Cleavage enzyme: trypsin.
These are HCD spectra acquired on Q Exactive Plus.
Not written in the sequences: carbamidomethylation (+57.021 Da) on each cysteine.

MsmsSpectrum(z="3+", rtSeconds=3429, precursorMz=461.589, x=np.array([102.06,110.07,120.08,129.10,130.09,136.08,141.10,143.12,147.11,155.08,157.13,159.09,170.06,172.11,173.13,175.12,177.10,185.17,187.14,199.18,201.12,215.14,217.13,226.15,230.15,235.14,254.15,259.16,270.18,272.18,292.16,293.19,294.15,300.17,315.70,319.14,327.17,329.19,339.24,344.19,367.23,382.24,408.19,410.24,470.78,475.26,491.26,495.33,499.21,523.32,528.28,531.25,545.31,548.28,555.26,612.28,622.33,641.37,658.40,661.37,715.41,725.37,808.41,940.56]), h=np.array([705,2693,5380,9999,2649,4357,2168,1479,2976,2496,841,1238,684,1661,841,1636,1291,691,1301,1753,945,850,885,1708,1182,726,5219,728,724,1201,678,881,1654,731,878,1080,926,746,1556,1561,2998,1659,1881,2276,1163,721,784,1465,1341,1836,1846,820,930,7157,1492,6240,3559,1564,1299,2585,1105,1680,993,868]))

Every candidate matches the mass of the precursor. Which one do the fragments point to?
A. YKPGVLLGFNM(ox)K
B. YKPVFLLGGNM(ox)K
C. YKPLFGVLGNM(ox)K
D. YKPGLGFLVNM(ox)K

YKPGVLLGFNM(ox)K, listed as A.

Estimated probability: 99%
Fragment matches: 147.11 -> y1 | 294.15 -> y2 | 408.19 -> y3 | 555.26 -> y4 | 612.28 -> y5 | 725.37 -> y6 | 292.16 -> b2 | 545.31 -> b5 | 129.10 -> y1-H2O | 130.09 -> y1-NH3 | 230.15 -> y2-CH4SO | 344.19 -> y3-CH4SO | 491.26 -> y4-CH4SO | 548.28 -> y5-CH4SO | 661.37 -> y6-CH4SO | 528.28 -> b5-NH3 | 641.37 -> b6-NH3 | 254.15 -> int PGV | 270.18 -> int GVL | 319.14 -> int GFN | 367.23 -> int PGVL | 382.24 -> int KPGV | 120.08 -> imm. F | 136.08 -> imm. Y